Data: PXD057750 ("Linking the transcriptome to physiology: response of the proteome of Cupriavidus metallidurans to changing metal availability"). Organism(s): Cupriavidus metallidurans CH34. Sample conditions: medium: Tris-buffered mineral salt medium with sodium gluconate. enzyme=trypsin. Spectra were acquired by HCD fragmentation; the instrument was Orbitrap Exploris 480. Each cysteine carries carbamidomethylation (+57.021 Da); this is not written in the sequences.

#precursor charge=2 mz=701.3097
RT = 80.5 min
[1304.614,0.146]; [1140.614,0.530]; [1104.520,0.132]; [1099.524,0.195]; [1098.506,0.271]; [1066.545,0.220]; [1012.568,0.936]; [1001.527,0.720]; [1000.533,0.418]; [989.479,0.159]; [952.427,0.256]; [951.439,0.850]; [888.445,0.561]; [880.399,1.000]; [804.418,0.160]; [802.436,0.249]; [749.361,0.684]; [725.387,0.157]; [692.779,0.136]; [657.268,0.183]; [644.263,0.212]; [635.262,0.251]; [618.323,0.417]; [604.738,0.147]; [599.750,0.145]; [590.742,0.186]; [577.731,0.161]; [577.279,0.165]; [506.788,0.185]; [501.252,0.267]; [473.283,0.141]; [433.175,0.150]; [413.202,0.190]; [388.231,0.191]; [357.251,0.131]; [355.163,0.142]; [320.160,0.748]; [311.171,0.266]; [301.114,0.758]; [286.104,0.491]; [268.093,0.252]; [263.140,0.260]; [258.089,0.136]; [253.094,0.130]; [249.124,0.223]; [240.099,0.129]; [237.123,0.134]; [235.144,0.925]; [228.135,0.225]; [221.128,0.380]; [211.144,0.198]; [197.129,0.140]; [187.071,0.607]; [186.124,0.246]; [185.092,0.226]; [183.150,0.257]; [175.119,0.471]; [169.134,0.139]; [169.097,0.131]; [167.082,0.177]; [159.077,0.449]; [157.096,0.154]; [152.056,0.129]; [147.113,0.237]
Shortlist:
- DSTFAMMTEAAAR: 0.99
Chemical formula: C57H92N16O21S2; Mass error: -1.1 ppm; Bond coverage: 7 of 12; Protein's organism: Cupriavidus metallidurans; Measured neutral mass: 1400.605 Da; Order not shown by the fragments: D1-T3, T8-E9
Identified fragments:
  880.40 y8
  951.44 y9
  320.16 int TFA
  749.36 y7
  286.10 b3-H2O
  175.12 y1
  618.32 y6
  1098.51 y10
  388.23 y4
  433.18 b4-H2O